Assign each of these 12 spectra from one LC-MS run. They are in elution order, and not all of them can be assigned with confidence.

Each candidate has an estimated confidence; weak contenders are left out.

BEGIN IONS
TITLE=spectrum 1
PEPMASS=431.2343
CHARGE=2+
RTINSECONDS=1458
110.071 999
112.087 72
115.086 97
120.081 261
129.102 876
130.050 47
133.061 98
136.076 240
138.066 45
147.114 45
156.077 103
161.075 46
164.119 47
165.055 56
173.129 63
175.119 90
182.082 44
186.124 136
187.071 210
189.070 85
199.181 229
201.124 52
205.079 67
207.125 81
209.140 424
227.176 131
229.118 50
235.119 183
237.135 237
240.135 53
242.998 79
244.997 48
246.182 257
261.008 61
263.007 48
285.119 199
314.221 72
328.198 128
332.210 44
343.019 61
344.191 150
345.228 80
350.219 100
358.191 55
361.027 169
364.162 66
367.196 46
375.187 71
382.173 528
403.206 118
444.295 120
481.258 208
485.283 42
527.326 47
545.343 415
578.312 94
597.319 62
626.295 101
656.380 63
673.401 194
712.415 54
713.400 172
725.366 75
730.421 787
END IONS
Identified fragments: 730.421 -> y7 | 545.343 -> y5 | 673.401 -> y6 | 713.400 -> y7-NH3 | 328.198 -> y3-NH3 | 444.295 -> y4 | 189.070 -> b2 | 345.228 -> y3 | 112.087 -> Imm-R-NH3 | 656.380 -> y6-NH3 | 712.415 -> y7-H2O | 527.326 -> y5-H2O | 161.075 -> a2 | 485.283 -> int. QTVR
Top hit: MGQTVRAV (0.98)
PTMs: none
From protein: Sorting nexin-7 (SNX7, Q9UNH6)
Organism: Homo sapiens
Residues whose order the peaks leave open: R6-V8

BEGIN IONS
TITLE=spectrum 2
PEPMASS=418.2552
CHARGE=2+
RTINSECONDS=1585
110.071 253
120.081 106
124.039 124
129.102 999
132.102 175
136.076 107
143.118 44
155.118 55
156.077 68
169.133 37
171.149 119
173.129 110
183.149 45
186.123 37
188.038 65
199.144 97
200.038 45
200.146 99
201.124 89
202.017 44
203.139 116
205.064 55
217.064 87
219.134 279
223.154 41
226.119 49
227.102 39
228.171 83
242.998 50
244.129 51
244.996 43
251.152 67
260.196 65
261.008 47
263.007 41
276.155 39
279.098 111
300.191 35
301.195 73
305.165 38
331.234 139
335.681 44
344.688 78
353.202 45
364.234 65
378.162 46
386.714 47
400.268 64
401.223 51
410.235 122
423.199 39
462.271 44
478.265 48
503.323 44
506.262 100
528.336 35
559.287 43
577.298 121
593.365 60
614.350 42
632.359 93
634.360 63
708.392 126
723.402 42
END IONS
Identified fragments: 132.102 -> y1 | 120.081 -> Imm-F | 228.171 -> b2 | 260.196 -> y2 | 462.271 -> b4 | 559.287 -> b5-NH3
Top hit: KVFSNKL (0.25); or KGGYVIKA (0.25)
Different peptides fit this precursor.

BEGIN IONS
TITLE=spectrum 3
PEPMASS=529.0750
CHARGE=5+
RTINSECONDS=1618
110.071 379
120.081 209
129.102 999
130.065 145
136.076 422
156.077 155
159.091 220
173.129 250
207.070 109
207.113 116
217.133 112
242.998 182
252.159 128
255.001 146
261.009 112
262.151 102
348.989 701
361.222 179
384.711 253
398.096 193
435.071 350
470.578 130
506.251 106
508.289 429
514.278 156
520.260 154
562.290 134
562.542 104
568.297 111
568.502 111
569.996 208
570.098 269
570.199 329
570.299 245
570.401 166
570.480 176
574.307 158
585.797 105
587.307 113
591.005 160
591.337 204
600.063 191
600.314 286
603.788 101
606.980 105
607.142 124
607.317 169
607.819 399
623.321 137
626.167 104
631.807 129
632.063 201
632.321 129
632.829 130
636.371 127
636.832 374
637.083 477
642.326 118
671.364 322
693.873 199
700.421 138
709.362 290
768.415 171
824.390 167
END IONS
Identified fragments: 508.289 -> y4 | 136.076 -> Imm-Y | 607.819 -> b10++ | 120.081 -> Imm-F | 361.222 -> y3 | 642.326 -> y16+++ | 217.133 -> a2 | 585.797 -> y10++ | 262.151 -> y2
Top hit: PFTSRKPREDEKDGQAYKFVSR (0.90)
PTMs: none
From protein: Protein PALS2 (PALS2, Q9NZW5)
Organism: Homo sapiens
Residues whose order the peaks leave open: P1-K6, P7-D10, E11-K12, D13-K18, S21-R22

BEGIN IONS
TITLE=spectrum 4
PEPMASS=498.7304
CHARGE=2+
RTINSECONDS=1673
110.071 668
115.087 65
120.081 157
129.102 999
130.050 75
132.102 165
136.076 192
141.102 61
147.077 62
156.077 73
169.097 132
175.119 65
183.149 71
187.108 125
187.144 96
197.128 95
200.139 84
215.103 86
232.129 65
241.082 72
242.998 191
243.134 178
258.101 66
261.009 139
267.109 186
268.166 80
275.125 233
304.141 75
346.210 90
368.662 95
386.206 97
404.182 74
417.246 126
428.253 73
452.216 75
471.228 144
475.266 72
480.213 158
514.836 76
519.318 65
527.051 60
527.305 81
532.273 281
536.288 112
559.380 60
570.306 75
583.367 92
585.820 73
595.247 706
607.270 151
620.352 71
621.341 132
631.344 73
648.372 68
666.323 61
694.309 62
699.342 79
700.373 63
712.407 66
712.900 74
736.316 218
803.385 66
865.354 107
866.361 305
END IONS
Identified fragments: 110.071 -> Imm-H | 275.125 -> b2 | 736.316 -> b6 | 243.134 -> y2-H2O | 132.102 -> y1 | 120.081 -> Imm-F | 607.270 -> b5 | 865.354 -> b7 | 368.662 -> b6++ | 304.141 -> b5++ | 404.182 -> b3-H2O
Top hit: HHFGQEEL (0.45)
Apparently also in the isolation window: HEGGVDVGDVDAKAQ (3+), giving 147.077 -> y1 | 267.109 -> b2 | 346.210 -> y3 | 417.246 -> y4 | 532.273 -> y5 | 595.247 -> b6 | 631.344 -> y6 | 803.385 -> y8 | 866.361 -> b9

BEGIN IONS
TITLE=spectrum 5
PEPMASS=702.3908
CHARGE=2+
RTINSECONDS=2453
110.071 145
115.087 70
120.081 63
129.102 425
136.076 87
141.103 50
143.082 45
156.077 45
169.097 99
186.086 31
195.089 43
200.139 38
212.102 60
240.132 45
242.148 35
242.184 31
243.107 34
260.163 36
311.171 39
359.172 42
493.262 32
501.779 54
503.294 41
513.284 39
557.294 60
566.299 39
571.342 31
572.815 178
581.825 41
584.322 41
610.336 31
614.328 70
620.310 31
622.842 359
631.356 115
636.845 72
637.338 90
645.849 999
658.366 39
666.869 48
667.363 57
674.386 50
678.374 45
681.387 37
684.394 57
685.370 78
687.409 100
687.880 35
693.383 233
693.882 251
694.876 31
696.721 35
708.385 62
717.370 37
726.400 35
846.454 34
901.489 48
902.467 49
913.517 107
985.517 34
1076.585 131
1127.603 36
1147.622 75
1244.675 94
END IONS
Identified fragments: 622.842 -> y11-NH3++ | 693.882 -> p-NH3++ | 693.383 -> p-H2O++ | 572.815 -> b11++ | 1076.585 -> y9-NH3 | 631.356 -> y11++ | 913.517 -> y8-NH3 | 687.409 -> y6 | 169.097 -> int. AP | 1244.675 -> y11-NH3 | 136.076 -> Imm-Y | 1147.622 -> y10-NH3 | 636.845 -> b12++ | 115.087 -> a2 | 141.103 -> int. AP-CO | 901.489 -> b9 | 666.869 -> y12++ | 240.132 -> b3 | 143.082 -> b2 | 503.294 -> y4 | 311.171 -> b4 | 658.366 -> y12-NH3++ | 717.370 -> b7 | 1127.603 -> b11-NH3 | 260.163 -> y2 | 242.148 -> y2-H2O
Top hit: AAPAYSRALSRQL (0.99)
PTMs: none
From protein: Heat shock protein beta-1 (HSPB1, P04792)
Organism: Homo sapiens
Residues whose order the peaks leave open: Y5-R7, A8-L9, S10-R11

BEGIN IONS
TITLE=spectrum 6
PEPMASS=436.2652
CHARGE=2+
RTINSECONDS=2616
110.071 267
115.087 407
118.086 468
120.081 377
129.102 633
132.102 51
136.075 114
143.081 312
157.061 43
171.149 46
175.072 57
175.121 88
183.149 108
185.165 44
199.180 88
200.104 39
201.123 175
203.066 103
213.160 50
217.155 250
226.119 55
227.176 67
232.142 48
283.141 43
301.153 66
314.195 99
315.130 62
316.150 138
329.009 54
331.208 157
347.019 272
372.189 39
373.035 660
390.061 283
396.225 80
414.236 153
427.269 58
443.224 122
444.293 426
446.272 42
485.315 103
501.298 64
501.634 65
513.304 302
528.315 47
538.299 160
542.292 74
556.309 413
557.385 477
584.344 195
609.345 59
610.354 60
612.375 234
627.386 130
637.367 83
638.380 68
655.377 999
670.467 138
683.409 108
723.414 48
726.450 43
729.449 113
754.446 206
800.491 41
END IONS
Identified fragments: 655.377 -> b7 | 118.086 -> y1 | 556.309 -> b6 | 115.087 -> a2 | 143.081 -> b2 | 217.155 -> y2 | 754.446 -> b8 | 538.299 -> b6-H2O | 414.236 -> int. GDKL | 627.386 -> a7 | 443.224 -> b5 | 729.449 -> y7 | 637.367 -> b7-H2O | 301.153 -> int. GDK | 315.130 -> b4 | 528.315 -> a6 | 726.450 -> a8 | 800.491 -> y8 | 372.189 -> int. AGDK | 200.104 -> b3
Top hit: AAGDKLVVV (0.99)
PTMs: none
From protein: Thioredoxin (TXN, P10599)
Organism: Homo sapiens
Residues whose order the peaks leave open: none

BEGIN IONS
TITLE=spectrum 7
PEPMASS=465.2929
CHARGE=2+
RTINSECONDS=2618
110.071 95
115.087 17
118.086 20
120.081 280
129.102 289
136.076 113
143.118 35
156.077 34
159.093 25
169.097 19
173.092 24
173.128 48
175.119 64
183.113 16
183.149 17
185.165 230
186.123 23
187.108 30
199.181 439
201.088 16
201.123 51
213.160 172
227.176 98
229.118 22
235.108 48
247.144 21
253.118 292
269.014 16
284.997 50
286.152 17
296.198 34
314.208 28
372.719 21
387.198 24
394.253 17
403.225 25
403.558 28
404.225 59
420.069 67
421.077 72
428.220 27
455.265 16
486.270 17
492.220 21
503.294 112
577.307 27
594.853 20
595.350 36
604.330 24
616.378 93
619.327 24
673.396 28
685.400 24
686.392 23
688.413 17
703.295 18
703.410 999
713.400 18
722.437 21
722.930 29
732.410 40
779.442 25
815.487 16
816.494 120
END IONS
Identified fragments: 703.410 -> y6 | 199.181 -> a2 | 185.165 -> int. LV-CO | 213.160 -> int. LV | 816.494 -> y7 | 503.294 -> y4 | 227.176 -> b2 | 616.378 -> y5 | 175.119 -> y1 | 404.225 -> y3 | 201.123 -> int. IS | 173.128 -> int. IS-CO | 296.198 -> b3-H2O | 314.208 -> b3 | 387.198 -> y3-NH3 | 685.400 -> y6-H2O | 286.152 -> y2-NH3 | 486.270 -> y4-NH3 | 183.113 -> int. IS-H2O
Top hit: IISLVTQR (0.98)
PTMs: none
From protein: Exosome complex component RRP4 (EXOSC2, Q13868)
Organism: Homo sapiens
Residues whose order the peaks leave open: T6-Q7

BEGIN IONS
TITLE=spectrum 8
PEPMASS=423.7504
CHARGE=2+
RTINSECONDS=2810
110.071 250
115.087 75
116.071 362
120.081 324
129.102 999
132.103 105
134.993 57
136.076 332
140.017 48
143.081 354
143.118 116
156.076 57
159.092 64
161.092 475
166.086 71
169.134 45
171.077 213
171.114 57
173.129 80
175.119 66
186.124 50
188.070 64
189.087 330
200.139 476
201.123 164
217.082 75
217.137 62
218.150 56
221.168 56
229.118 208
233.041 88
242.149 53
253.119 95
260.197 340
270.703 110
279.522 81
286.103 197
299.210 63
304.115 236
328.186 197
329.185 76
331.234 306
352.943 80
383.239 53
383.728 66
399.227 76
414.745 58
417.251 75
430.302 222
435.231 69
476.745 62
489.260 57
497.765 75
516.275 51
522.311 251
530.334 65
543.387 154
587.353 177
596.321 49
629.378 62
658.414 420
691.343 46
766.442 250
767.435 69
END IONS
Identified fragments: 161.092 -> a2 | 658.414 -> y6 | 260.197 -> y2 | 189.087 -> b2 | 331.234 -> y3 | 304.115 -> b3 | 430.302 -> y4 | 171.077 -> b2-H2O | 328.186 -> int. DLV | 286.103 -> b3-H2O | 543.387 -> y5 | 132.103 -> y1 | 399.227 -> int. DLVA | 299.210 -> int. VAK | 414.745 -> p-H2O++
Top hit: STDLVAKL (0.98)
PTMs: none
From protein: T-complex protein 1 subunit alpha (TCP1, P17987)
Organism: Homo sapiens
Residues whose order the peaks leave open: S1-T2

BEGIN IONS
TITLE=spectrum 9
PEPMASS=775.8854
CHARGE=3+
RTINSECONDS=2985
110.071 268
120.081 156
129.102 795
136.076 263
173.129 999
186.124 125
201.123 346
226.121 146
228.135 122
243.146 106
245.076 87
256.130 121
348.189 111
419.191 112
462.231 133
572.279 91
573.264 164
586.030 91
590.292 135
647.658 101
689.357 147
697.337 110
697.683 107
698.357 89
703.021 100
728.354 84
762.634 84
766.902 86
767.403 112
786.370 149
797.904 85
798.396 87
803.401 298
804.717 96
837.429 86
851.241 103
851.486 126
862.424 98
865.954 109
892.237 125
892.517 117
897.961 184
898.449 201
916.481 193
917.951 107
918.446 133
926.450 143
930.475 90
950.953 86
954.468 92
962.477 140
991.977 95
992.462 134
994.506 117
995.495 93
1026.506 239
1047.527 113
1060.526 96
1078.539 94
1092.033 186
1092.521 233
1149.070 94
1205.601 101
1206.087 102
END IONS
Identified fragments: nothing assigned
Top hit: not identified

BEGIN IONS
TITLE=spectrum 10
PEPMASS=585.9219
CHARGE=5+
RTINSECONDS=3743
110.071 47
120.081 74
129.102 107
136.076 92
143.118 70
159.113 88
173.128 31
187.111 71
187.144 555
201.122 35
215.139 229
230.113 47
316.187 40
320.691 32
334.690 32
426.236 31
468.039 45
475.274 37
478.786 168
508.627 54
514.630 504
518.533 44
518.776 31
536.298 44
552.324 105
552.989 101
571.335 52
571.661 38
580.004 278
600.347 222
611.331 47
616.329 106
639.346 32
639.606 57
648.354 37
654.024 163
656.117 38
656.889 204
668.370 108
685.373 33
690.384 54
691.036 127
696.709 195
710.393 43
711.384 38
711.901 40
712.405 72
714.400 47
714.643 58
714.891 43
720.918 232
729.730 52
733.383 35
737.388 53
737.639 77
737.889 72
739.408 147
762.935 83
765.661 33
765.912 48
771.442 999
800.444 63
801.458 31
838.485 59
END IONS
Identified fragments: 696.709 -> y16+++ | 654.024 -> y15+++ | 739.408 -> b7 | 668.370 -> b6 | 616.329 -> y14+++ | 136.076 -> Imm-Y | 120.081 -> Imm-F | 838.485 -> b8 | 729.730 -> y17+++ | 334.690 -> b6++
Top hit: APTRELAVQIYEEARKFSYRSRVR (0.60)

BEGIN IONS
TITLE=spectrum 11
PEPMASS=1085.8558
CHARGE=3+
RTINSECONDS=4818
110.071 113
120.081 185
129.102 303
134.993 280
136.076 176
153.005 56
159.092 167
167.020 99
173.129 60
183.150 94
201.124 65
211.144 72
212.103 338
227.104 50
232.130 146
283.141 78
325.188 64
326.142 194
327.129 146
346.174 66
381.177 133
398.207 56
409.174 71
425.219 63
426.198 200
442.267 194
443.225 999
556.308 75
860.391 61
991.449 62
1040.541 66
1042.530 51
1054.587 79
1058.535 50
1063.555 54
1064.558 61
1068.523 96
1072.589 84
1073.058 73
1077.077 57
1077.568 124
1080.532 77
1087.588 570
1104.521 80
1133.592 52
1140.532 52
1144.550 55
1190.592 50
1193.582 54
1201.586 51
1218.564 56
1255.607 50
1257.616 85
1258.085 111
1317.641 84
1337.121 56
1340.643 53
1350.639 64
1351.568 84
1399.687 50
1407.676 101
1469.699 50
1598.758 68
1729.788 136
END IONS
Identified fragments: nothing assigned
Top hit: no peptide assigned

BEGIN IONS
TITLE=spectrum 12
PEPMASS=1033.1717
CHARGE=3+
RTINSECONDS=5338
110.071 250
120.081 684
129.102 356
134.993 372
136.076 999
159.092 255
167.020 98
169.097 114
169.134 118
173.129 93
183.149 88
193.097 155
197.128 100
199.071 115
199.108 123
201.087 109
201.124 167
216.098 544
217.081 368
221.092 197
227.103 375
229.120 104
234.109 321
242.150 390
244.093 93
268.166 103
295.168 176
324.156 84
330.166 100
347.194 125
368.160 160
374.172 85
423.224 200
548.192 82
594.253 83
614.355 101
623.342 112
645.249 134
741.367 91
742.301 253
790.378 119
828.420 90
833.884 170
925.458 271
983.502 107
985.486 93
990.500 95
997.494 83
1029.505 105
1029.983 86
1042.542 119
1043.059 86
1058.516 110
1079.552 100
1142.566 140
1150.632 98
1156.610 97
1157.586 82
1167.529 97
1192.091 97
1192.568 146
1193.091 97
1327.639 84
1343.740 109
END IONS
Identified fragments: nothing assigned
Top hit: unassigned

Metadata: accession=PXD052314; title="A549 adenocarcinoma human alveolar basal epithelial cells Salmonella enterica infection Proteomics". Species listed for the study: Escherichia coli and Homo sapiens. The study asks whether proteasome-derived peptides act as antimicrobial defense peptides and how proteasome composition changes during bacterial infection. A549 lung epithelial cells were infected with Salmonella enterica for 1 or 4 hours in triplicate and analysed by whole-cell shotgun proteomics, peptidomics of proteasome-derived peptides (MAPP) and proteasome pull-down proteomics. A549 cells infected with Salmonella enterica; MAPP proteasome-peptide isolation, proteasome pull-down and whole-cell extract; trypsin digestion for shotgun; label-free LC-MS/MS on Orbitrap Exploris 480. Sample details: strain: A549; material: cells. No digest: the peptides were measured without adding a protease. The fragmentation method was HCD, and the measurements were made on Orbitrap Exploris 480.